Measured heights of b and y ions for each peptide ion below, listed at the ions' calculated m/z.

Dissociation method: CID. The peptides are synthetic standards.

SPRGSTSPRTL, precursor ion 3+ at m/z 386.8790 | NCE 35
132.1019 | 4 "y(1)"
171.1002 | 7 "b(3)^2"
185.0921 | 4 "b(2)"
195.1290 | 1 "y(3)^2"
233.1496 | 6 "y(2)"
243.1270 | 6 "b(5)^2"
243.6554 | 323 "y(4)^2"
287.1714 | 166 "y(5)^2"
293.6508 | 34 "b(6)^2"
337.1668 | 298 "b(7)^2"
337.6952 | 298 "y(6)^2"
341.1932 | 5 "b(3)"
381.2112 | 1 "y(7)^2"
389.2507 | 5 "y(3)"
398.2146 | 6 "b(4)"
463.7438 | 10 "b(9)^2"
485.2467 | 30 "b(5)"
486.3035 | 999 "y(4)"
514.2676 | 49 "b(10)^2"
536.2989 | 20 "y(10)^2"
573.3355 | 104 "y(5)"
586.2944 | 76 "b(6)"
673.3264 | 76 "b(7)"
674.3832 | 29 "y(6)"
818.4366 | 1 "y(8)"

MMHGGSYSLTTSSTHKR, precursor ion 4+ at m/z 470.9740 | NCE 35
147.4291 | 13 "y(3)^3"
152.1106 | 1 "y(2)^2"
175.1190 | 32 "y(1)"
181.1117 | 7 "y(4)^3"
210.1224 | 8 "y(5)^3"
220.6400 | 6 "y(3)^2"
229.0880 | 14 "b(4)^2"
239.1330 | 10 "y(6)^3"
257.5987 | 15 "b(5)^2"
263.0883 | 13 "b(2)"
271.1639 | 13 "y(4)^2"
272.8156 | 10 "y(7)^3"
301.1147 | 16 "b(6)^2"
303.2139 | 27 "y(2)"
306.4982 | 31 "y(8)^3"
314.6799 | 11 "y(5)^2"
344.1928 | 76 "y(9)^3"
358.1959 | 77 "y(6)^2"
373.2035 | 119 "y(10)^3"
382.6464 | 45 "b(7)^2"
400.1472 | 141 "b(3)"
408.7198 | 299 "y(7)^2"
426.1624 | 175 "b(8)^2"
427.5580 | 112 "y(11)^3"
440.2728 | 60 "y(3)"
456.5686 | 154 "y(12)^3"
457.1686 | 154 "b(4)"
459.2436 | 999 "y(8)^2"
482.7044 | 79 "b(9)^2"
494.5829 | 22 "y(14)^3"
514.1901 | 31 "b(5)"
515.7856 | 395 "y(9)^2"
533.2283 | 82 "b(10)^2"
540.2692 | 104 "y(15)^3"
541.3205 | 75 "y(4)"
559.3016 | 433 "y(10)^2"
569.5923 | 78 "b(16)^3"
583.9494 | 251 "y(16)^3"
601.2221 | 90 "b(6)"
627.2681 | 30 "b(12)^2"
628.3525 | 55 "y(5)"
640.8333 | 46 "y(11)^2"
684.3493 | 25 "y(12)^2"
712.8600 | 11 "y(13)^2"
715.3846 | 13 "y(6)"
721.3079 | 9 "b(14)^2"
741.3708 | 17 "y(14)^2"
764.2855 | 71 "b(7)"
809.9003 | 2 "y(15)^2"
816.4323 | 10 "y(7)"
851.3174 | 71 "b(8)"
964.4016 | 13 "b(9)"
1117.5961 | 1 "y(10)"

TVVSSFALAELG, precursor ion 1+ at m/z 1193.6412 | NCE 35
387.2238 | 1 "b(4)"
389.2031 | 1 "y(4)"
474.2558 | 1 "b(5)"
502.2871 | 3 "y(5)"
573.3243 | 11 "y(6)"
621.3243 | 7 "b(6)"
692.3614 | 25 "b(7)"
720.3926 | 7 "y(7)"
805.4454 | 111 "b(8)"
807.4247 | 11 "y(8)"
876.4825 | 123 "b(9)"
894.4567 | 7 "y(9)"
993.5251 | 13 "y(10)"
1005.5251 | 608 "b(10)"
1092.5935 | 1 "y(11)"
1118.6093 | 999 "b(11)"

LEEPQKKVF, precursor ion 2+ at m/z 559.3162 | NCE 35
166.0863 | 16 "y(1)"
243.1339 | 274 "b(2)"
261.1759 | 1 "y(4)^2"
265.1547 | 85 "y(2)"
325.2052 | 4 "y(5)^2"
363.1951 | 1 "b(6)^2"
372.1765 | 118 "b(3)"
373.7316 | 51 "y(6)^2"
393.2496 | 52 "y(3)"
427.2425 | 43 "b(7)^2"
438.2529 | 237 "y(7)^2"
469.2293 | 3 "b(4)"
476.7767 | 999 "b(8)^2"
502.7742 | 58 "y(8)^2"
521.3446 | 39 "y(4)"
597.2878 | 17 "b(5)"
649.4032 | 9 "y(5)"
725.3828 | 34 "b(6)"
746.4559 | 370 "y(6)"
853.4778 | 200 "b(7)"
875.4985 | 82 "y(7)"
952.5462 | 30 "b(8)"
1004.5411 | 7 "y(8)"

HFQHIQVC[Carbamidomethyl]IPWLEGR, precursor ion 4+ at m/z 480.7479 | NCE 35
175.1190 | 7 "y(1)"
181.0951 | 3 "y(3)^2"
184.0889 | 1 "b(4)^3"
207.1002 | 3 "b(3)^2"
232.1404 | 65 "y(2)"
237.6372 | 88 "y(4)^2"
275.6297 | 4 "b(4)^2"
285.1346 | 27 "b(2)"
297.4926 | 15 "b(7)^3"
330.6768 | 2 "y(5)^2"
332.1717 | 3 "b(5)^2"
350.8361 | 75 "b(8)^3"
361.1830 | 358 "y(3)"
379.2032 | 912 "y(6)^2"
388.5308 | 48 "b(9)^3"
396.2010 | 89 "b(6)^2"
413.1932 | 2 "b(3)"
420.8817 | 156 "b(10)^3"
445.7352 | 25 "b(7)^2"
474.2671 | 699 "y(4)"
503.2661 | 2 "y(12)^3"
515.7606 | 1 "y(8)^2"
520.6028 | 219 "b(12)^3"
525.7505 | 498 "b(8)^2"
545.9523 | 3 "y(13)^3"
550.2521 | 25 "b(4)"
563.6171 | 27 "b(13)^3"
565.2948 | 7 "y(9)^2"
582.2925 | 999 "b(9)^2"
582.6242 | 999 "b(14)^3"
629.3240 | 4 "y(10)^2"
630.8190 | 114 "b(10)^2"
660.3464 | 115 "y(5)"
663.3362 | 46 "b(5)"
685.8661 | 1 "y(11)^2"
723.8586 | 284 "b(11)^2"
757.3992 | 162 "y(6)"
780.4006 | 21 "b(12)^2"
791.3947 | 7 "b(6)"
818.4249 | 1 "y(13)^2"
890.4631 | 6 "b(7)"
1050.4938 | 2 "b(8)"
1163.5779 | 6 "b(9)"

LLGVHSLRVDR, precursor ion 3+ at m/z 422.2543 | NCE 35
175.1190 | 47 "y(1)"
227.1754 | 139 "b(2)"
260.6657 | 2 "b(5)^2"
273.1613 | 5 "y(4)^2"
284.1969 | 12 "b(3)"
290.1459 | 4 "y(2)"
304.1818 | 3 "b(6)^2"
329.7034 | 7 "y(5)^2"
360.7238 | 4 "b(7)^2"
373.2194 | 23 "y(6)^2"
383.2653 | 12 "b(4)"
389.2143 | 9 "y(3)"
438.7743 | 7 "b(8)^2"
441.7488 | 91 "y(7)^2"
488.3085 | 7 "b(9)^2"
491.2831 | 26 "y(8)^2"
519.7938 | 999 "y(9)^2"
520.3242 | 554 "b(5)"
545.3154 | 8 "y(4)"
545.8220 | 7 "b(10)^2"
576.3358 | 189 "y(10)^2"
607.3562 | 4 "b(6)"
658.3995 | 21 "y(5)"
720.4403 | 2 "b(7)"
745.4315 | 7 "y(6)"

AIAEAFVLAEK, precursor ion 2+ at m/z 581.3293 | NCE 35
185.1284 | 108 "b(2)"
256.1656 | 70 "b(3)"
276.1554 | 48 "y(2)"
347.1925 | 275 "y(3)"
385.2082 | 100 "b(4)"
389.2289 | 2 "y(7)^2"
453.7502 | 3 "y(8)^2"
456.2453 | 149 "b(5)"
460.2766 | 219 "y(4)"
489.2687 | 191 "y(9)^2"
545.8108 | 30 "y(10)^2"
559.3450 | 146 "y(5)"
603.3137 | 84 "b(6)"
702.3821 | 160 "b(7)"
706.4134 | 390 "y(6)"
777.4505 | 348 "y(7)"
815.4662 | 265 "b(8)"
886.5033 | 86 "b(9)"
906.4931 | 238 "y(8)"
977.5302 | 999 "y(9)"
1015.5459 | 64 "b(10)"
1090.6143 | 1 "y(10)"

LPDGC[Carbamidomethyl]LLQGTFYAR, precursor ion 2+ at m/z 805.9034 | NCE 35
246.1561 | 29 "y(2)"
326.1711 | 49 "b(3)"
383.1925 | 31 "b(4)"
409.2194 | 101 "y(3)"
478.2534 | 6 "y(8)^2"
543.2231 | 143 "b(5)"
556.2878 | 194 "y(4)"
614.8108 | 9 "y(10)^2"
643.3215 | 13 "y(11)^2"
656.3073 | 287 "b(6)"
657.3355 | 169 "y(5)"
700.8350 | 5 "y(12)^2"
714.3569 | 951 "y(6)"
749.3614 | 999 "y(13)^2"
769.3913 | 181 "b(7)"
842.4155 | 817 "y(7)"
897.4499 | 215 "b(8)"
954.4713 | 24 "b(9)"
955.4996 | 656 "y(8)"
1055.5190 | 23 "b(10)"
1068.5836 | 393 "y(9)"
1202.5874 | 37 "b(11)"
1228.6143 | 85 "y(10)"
1285.6357 | 202 "y(11)"
1365.6508 | 28 "b(12)"
1400.6627 | 208 "y(12)"
1436.6879 | 39 "b(13)"
1497.7155 | 15 "y(13)"

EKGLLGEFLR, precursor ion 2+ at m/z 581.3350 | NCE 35
175.1190 | 27 "y(1)"
258.1448 | 95 "b(2)"
271.1708 | 3 "b(5)^2"
288.2030 | 30 "y(2)"
315.1663 | 25 "b(3)"
364.2029 | 1 "b(7)^2"
367.7134 | 20 "y(6)^2"
424.2554 | 2 "y(7)^2"
428.2504 | 63 "b(4)"
435.2714 | 149 "y(3)"
516.8137 | 225 "y(9)^2"
541.3344 | 88 "b(5)"
564.3140 | 128 "y(4)"
598.3559 | 8 "b(6)"
621.3355 | 999 "y(5)"
727.3985 | 24 "b(7)"
734.4196 | 713 "y(6)"
847.5036 | 105 "y(7)"
874.4669 | 6 "b(8)"
904.5251 | 799 "y(8)"
987.5510 | 27 "b(9)"
1032.6200 | 1 "y(9)"

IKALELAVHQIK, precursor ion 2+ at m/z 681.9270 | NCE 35
242.1863 | 182 "b(2)"
260.1969 | 60 "y(2)"
313.2234 | 155 "b(3)"
348.2136 | 26 "y(6)^2"
370.2393 | 101 "b(7)^2"
388.2554 | 199 "y(3)"
426.3075 | 123 "b(4)"
469.2769 | 122 "y(8)^2"
488.3029 | 64 "b(9)^2"
525.3143 | 786 "y(4)"
552.3322 | 546 "b(10)^2"
555.3501 | 315 "b(5)"
561.3375 | 490 "y(10)^2"
608.8743 | 880 "b(11)^2"
624.3828 | 851 "y(5)"
625.3850 | 977 "y(11)^2"
668.4341 | 309 "b(6)"
695.4199 | 593 "y(6)"
739.4713 | 272 "b(7)"
808.5040 | 734 "y(7)"
838.5397 | 474 "b(8)"
937.5466 | 591 "y(8)"
975.5986 | 540 "b(9)"
1050.6306 | 463 "y(9)"
1103.6571 | 492 "b(10)"
1121.6677 | 999 "y(10)"
1216.7412 | 336 "b(11)"